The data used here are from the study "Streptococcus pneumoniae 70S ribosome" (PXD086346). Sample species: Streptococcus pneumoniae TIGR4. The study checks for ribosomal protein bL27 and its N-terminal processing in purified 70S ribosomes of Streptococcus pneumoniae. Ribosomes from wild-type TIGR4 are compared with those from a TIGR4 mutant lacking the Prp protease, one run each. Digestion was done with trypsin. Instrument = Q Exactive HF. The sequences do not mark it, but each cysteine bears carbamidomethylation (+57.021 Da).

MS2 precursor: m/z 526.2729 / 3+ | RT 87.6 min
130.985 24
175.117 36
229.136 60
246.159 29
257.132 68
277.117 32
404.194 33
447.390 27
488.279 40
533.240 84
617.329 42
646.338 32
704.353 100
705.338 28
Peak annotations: y1 175.117, y2 246.159, y4 488.279, y5 617.329, y6 704.353, b2 257.132, b3 404.194, b4 533.240, b5 646.338, a2 229.136, internal-FE 277.117
Ranked matches:
1) [+26.0157]-VMFEIAGVSEEIAR - 90%
Protein match: Large ribosomal subunit protein uL16 (rplP, P0A475)
Species: Streptococcus pneumoniae
Residues whose order the peaks leave open: V1-M2, A6-V8, E11-I12